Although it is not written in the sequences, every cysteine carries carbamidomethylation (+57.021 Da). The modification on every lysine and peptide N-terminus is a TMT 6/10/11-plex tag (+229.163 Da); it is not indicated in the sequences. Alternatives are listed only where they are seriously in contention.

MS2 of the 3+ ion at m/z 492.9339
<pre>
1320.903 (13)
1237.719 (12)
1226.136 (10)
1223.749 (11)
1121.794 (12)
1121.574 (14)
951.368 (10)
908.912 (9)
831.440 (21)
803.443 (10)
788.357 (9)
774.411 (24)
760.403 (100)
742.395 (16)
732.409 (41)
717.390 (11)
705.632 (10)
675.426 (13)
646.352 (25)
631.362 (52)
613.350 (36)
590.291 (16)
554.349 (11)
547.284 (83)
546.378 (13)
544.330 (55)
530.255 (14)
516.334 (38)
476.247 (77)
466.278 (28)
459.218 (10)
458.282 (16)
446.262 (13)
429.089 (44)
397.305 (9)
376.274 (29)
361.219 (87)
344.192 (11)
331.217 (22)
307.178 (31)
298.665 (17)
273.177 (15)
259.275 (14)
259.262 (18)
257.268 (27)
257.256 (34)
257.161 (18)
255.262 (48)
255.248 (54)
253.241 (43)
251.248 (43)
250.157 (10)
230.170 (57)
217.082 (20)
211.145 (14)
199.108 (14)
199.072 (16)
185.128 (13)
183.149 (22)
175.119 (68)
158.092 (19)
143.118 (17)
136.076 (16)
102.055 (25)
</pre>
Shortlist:
#1 TNVSEAVAN[+0.9840]SVR (confidence 99%)
Mods: deamidation on N9 | Calculated monoisotopic mass: 1475.7783 Da | Mass error: +1.1 ppm | Intensity explained: 55% | Cleavages seen: 9 of 11 | Species: Cyprinodon variegatus
Ions assigned: 175.119 is y1 | 361.219 is y3 | 476.247 is y4 | 547.284 is y5 | 646.352 is y6 | 717.390 is y7 | 331.217 is b1 | 544.330 is b3 | 631.362 is b4 | 760.403 is b5 | 831.440 is b6 | 158.092 is y1-NH3 | 257.161 is y2-NH3 | 344.192 is y3-NH3 | 459.218 is y4-NH3 | 530.255 is y5-NH3 | 613.350 is b4-H2O | 742.395 is b5-H2O | 516.334 is a3 | 732.409 is a5 | 803.443 is a6 | 199.072 is internal SE-H2O | 217.082 is internal SE | 102.055 is immonium E | 230.170 is intact tag

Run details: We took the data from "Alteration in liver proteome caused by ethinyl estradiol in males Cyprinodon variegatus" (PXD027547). Species: Cyprinodon variegatus. Sample details: run type: fraction series; material: liver; sex: male; TMT mix: 5 ethinyl estradiol 100 ng/L pools and 5 solvent control (DMSO) pools; time: 7 days exposure. The digest was prepared with trypsin. The mass spectrometer used for acquisition was LTQ Orbitrap Elite.